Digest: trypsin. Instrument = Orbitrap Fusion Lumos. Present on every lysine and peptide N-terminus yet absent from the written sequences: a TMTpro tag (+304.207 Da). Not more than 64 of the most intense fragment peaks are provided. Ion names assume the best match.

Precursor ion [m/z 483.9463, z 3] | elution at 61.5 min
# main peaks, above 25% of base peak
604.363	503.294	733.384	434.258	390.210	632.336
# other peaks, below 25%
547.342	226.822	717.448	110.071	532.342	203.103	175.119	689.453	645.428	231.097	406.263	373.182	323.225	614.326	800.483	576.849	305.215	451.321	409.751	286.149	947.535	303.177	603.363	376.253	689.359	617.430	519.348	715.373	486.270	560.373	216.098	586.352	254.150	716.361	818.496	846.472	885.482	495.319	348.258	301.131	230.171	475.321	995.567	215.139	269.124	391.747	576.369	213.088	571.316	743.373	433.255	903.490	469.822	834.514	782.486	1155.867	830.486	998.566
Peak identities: 175.12 [y1 +R]; 303.18 [y2 +Q]; 390.21 [y3 +S]; 503.29 [y4 +L]; 632.34 [y5 +E]; 733.38 [y6 +T]; 846.47 [y7 +I]; 903.49 [y8 +G]; 434.26 [b1 +E]; 547.34 [b2 +I]; 604.36 [b3 +G]; 717.45 [b4 +I]; 818.50 [b5 +T]; 947.54 [b6 +E]; 286.15 [y2-NH3]; 373.18 [y3-NH3]; 486.27 [y4-NH3]; 614.33 [y5-H2O]; 715.37 [y6-H2O]; 716.36 [y6-NH3]; 885.48 [y8-H2O]; 998.57 [y9-H2O]; 586.35 [b3-H2O]; 800.48 [b5-H2O]; 406.26 [a1]; 519.35 [a2]; 576.37 [a3]; 689.45 [a4]; 203.10 [int(TE-CO)]; 213.09 [int(TE-H2O)]; 215.14 [int(IT)]; 216.10 [int(SQ)]; 231.10 [int(TE)]; 305.22 [tag ion]
Interpretation: EIGITELSQR, probability 99%
Mods: only the fixed ones; Chemical formula: C56[13C]7H109N15[15N]2O21; Monoisotopic mass: 1448.8159 Da; Explained intensity: 80%; Bond coverage: 9 of 9; Observed mass: 1448.817 Da